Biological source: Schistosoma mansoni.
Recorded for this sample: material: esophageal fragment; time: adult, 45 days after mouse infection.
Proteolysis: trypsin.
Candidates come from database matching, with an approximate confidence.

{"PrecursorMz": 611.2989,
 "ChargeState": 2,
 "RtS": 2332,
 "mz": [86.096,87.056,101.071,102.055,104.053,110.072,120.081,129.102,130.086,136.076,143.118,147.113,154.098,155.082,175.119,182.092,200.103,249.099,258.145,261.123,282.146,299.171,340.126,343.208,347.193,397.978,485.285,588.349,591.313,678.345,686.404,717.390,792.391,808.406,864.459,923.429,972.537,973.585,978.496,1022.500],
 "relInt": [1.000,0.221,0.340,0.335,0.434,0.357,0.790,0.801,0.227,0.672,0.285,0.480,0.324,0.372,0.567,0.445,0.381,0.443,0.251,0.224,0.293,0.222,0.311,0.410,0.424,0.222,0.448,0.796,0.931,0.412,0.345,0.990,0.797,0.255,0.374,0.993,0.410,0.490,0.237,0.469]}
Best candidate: QAVMNSPFAEK (0.99)
Modifications: none | Calculated monoisotopic mass: 1220.5860 Da | Precursor mass error: -2.2 ppm | Cleavages seen: 7 of 10 | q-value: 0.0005 | Neutral mass: 1220.583 Da
Assigned peaks:
ion	m/z
y1	147.113
y3	347.193
y5	591.313
y6	678.345
y7	792.391
y8	923.429
y9	1022.500
b2	200.103
b3	299.171
y1-18	129.102
y1-17	130.086
y2-18	258.145
b2-18	182.092
b3-17	282.146
a1	101.071
immonium N	87.056
immonium E	102.055
immonium M	104.053
immonium F	120.081